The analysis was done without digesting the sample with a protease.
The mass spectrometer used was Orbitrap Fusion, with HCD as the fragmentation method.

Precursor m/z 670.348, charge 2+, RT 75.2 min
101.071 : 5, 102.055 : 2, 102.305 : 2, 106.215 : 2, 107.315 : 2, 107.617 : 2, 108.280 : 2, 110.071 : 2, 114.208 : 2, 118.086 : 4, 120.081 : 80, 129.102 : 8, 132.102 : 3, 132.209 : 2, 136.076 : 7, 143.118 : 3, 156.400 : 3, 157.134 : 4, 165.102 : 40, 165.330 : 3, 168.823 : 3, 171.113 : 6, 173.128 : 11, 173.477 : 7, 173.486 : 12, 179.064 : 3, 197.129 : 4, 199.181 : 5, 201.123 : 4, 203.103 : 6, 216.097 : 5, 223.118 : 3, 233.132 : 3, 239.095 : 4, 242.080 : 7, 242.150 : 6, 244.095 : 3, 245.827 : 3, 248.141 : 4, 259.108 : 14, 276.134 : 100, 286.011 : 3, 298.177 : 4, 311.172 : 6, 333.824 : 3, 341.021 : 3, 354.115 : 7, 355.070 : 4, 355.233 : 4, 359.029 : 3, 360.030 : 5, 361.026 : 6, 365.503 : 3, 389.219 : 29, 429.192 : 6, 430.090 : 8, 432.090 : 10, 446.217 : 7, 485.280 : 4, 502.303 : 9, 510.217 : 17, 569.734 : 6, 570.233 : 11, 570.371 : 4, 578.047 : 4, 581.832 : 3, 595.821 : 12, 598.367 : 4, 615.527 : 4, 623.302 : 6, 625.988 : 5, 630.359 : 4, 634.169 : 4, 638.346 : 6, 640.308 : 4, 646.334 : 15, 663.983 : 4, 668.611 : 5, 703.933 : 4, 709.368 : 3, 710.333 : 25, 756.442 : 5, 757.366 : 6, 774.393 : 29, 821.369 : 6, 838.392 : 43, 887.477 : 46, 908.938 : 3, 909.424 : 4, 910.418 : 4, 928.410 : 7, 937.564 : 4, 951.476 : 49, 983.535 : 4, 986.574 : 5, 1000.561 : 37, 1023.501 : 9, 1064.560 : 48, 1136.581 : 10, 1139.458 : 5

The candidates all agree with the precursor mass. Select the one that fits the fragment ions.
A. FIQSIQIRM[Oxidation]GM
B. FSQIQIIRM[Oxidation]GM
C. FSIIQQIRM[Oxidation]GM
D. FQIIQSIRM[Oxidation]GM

Choice D (FQIIQSIRM[Oxidation]GM). b and y ions with a match: 7 for A, 5 for B, 5 for C and 13 for D.

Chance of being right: 99%
Matched peaks: 101.071: imm(Q); 120.081: imm(F); 173.128: internal SI-CO; 201.123: internal SI; 216.097: internal QS; 242.150: internal QI; 248.141: a2+; 259.108: b2-NH3+; 276.134: b2+; 354.115: y3+; 355.233: internal QII; 389.219: b3+; 446.217: y4-CH4SO+; 485.280: b4-NH3+; 502.303: b4+; 510.217: y4+; 595.821: b10++; 623.302: y5+; 630.359: b5+; 638.346: prec-CH4SO++; 646.334: y6-CH4SO+; 710.333: y6+; 774.393: y7-CH4SO+; 821.369: y7-NH3+; 838.392: y7+; 887.477: y8-CH4SO+; 951.476: y8+; 986.574: b8+; 1000.561: y9-CH4SO+; 1064.560: y9+